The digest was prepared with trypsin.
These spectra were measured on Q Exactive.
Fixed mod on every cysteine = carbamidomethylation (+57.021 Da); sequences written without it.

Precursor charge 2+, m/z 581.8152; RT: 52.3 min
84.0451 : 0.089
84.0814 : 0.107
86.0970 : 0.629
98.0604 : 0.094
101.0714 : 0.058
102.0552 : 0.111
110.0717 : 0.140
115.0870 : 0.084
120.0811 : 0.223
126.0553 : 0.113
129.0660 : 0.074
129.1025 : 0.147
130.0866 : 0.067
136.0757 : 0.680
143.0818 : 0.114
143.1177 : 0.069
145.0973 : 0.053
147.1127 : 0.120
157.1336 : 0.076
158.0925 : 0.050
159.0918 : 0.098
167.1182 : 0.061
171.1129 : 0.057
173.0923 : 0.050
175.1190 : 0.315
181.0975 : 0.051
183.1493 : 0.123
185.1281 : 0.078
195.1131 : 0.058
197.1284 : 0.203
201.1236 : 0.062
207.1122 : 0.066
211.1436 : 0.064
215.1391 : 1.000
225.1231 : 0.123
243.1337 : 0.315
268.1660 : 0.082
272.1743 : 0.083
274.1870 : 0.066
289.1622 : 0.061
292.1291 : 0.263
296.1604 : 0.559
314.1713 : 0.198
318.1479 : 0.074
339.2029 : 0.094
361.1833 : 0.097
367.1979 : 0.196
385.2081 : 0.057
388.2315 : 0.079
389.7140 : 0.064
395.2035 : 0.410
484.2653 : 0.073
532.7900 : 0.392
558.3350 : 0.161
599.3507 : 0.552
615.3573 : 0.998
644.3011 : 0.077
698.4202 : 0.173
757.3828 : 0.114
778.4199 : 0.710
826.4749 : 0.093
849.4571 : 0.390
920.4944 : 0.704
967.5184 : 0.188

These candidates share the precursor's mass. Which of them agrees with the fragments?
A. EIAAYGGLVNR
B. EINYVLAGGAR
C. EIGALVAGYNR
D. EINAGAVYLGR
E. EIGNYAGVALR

Choose A, EIAAYGGLVNR.

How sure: 99%
Ion assignments: 84.0451 (immonium E-H2O) | 86.0970 (immonium L/I) | 102.0552 (a1) | 115.0870 (AA-CO internal) | 136.0757 (immonium Y) | 143.0818 (AA internal) | 143.1177 (GL-CO internal) | 157.1336 (IA-CO internal) | 158.0925 (y1-NH3) | 171.1129 (GL internal) | 175.1190 (y1) | 185.1281 (IA internal) | 215.1391 (a2) | 225.1231 (b2-H2O) | 243.1337 (b2) | 289.1622 (y2) | 292.1291 (AYG internal) | 296.1604 (b3-H2O) | 314.1713 (b3) | 367.1979 (b4-H2O) | 385.2081 (b4) | 388.2315 (y3) | 389.7140 (y7²⁺) | 558.3350 (y5) | 615.3573 (y6) | 644.3011 (b7-H2O) | 757.3828 (b8-H2O) | 778.4199 (y7) | 849.4571 (y8) | 920.4944 (y9)